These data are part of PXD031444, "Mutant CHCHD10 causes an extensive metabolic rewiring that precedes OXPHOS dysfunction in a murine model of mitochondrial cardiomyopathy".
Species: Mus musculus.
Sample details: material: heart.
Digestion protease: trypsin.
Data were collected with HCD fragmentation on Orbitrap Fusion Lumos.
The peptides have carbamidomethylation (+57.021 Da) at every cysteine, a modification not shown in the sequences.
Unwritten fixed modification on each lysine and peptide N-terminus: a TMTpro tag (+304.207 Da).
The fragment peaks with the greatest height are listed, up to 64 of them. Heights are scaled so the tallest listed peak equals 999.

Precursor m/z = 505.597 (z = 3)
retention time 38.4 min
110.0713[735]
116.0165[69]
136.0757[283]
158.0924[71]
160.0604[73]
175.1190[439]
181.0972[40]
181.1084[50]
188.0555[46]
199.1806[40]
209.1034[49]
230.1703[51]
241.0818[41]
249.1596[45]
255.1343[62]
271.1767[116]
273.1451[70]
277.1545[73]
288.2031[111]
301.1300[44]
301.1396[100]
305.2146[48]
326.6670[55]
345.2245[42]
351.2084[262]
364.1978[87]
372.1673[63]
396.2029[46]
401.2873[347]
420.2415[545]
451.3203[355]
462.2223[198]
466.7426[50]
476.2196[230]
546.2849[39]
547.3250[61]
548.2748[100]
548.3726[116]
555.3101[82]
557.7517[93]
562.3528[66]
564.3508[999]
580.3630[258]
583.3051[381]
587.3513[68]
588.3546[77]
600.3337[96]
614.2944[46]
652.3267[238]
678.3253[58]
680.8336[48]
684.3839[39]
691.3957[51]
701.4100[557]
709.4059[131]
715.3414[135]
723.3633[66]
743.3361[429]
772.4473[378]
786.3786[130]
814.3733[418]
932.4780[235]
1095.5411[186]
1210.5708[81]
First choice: DYCAHYLIR
Estimated confidence: 99%
Modifications: only the fixed ones; Elemental formula: C62[13C]7H104N16[15N]2O18S; Share of listed intensity explained: 74%; Cleavages seen: 8 of 8; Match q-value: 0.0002; Source protein: NADH dehydrogenase [ubiquinone] 1 beta subcomplex subunit 7 (Ndufb7, Q9CR61); Position in protein: 57-65; Species: Mus musculus; Order taken from the database: none
Interpreted peaks:
110.0713[735] "H immonium"
116.0165[69] "?"
136.0757[283] "Y immonium"
158.0924[71] "y1-NH3"
160.0604[73] "?"
175.1190[439] "y1"
181.0972[40] "?"
181.1084[50] "int AH-CO"
188.0555[46] "?"
199.1806[40] "?"
209.1034[49] "int AH"
230.1703[51] "?"
241.0818[41] "?"
249.1596[45] "int YL-CO"
255.1343[62] "?"
271.1767[116] "y2-NH3"
273.1451[70] "?"
277.1545[73] "int YL"
288.2031[111] "y2"
301.1300[44] "int HY"
301.1396[100] "?"
305.2146[48] "tag ion"
326.6670[55] "?"
345.2245[42] "?"
351.2084[262] "y5 2+"
364.1978[87] "?"
372.1673[63] "int AHY"
396.2029[46] "?"
401.2873[347] "y3"
420.2415[545] "b1"
451.3203[355] "?"
462.2223[198] "?"
466.7426[50] "y7 2+"
476.2196[230] "b5 2+"
546.2849[39] "?"
547.3250[61] "y4-NH3"
548.2748[100] "y8 2+"
548.3726[116] "?"
555.3101[82] "a2"
557.7517[93] "b6 2+"
562.3528[66] "?"
564.3508[999] "y4"
580.3630[258] "?"
583.3051[381] "b2"
587.3513[68] "?"
588.3546[77] "?"
600.3337[96] "?"
614.2944[46] "b7 2+"
652.3267[238] "?"
678.3253[58] "?"
680.8336[48] "?"
684.3839[39] "y5-NH3"
691.3957[51] "?"
701.4100[557] "y5"
709.4059[131] "?"
715.3414[135] "a3"
723.3633[66] "?"
743.3361[429] "b3"
772.4473[378] "y6"
786.3786[130] "a4"
814.3733[418] "b4"
932.4780[235] "y7"
1095.5411[186] "y8"
1210.5708[81] "?"